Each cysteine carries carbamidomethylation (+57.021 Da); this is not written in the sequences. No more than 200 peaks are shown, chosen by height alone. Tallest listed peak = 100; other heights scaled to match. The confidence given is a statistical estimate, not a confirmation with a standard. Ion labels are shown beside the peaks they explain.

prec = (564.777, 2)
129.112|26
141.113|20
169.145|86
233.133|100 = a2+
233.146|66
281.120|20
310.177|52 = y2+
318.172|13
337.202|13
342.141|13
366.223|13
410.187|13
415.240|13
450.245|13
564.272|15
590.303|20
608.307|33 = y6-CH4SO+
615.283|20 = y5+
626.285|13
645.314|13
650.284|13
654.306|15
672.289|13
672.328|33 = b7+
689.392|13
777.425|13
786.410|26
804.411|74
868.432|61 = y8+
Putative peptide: M[+15.9949]IPVGTGM[+15.9949]YK (90%)
Modified residues: oxidation on M1 and oxidation on M8
Chemical formula: C49H81N11O15S2
Monoisotopic mass: 1127.5355 Da
Explained intensity: 36%
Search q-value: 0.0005
From protein: Bifunctional DNA-directed RNA polymerase subunit beta-beta' (rpoBC, O25806)
Species: Helicobacter pylori
Neutral mass: 1127.539 Da

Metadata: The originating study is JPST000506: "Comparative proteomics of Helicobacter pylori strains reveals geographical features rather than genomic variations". Recorded for this sample: organism: Helicobacter pylori. Enzymatic digestion was performed using trypsin.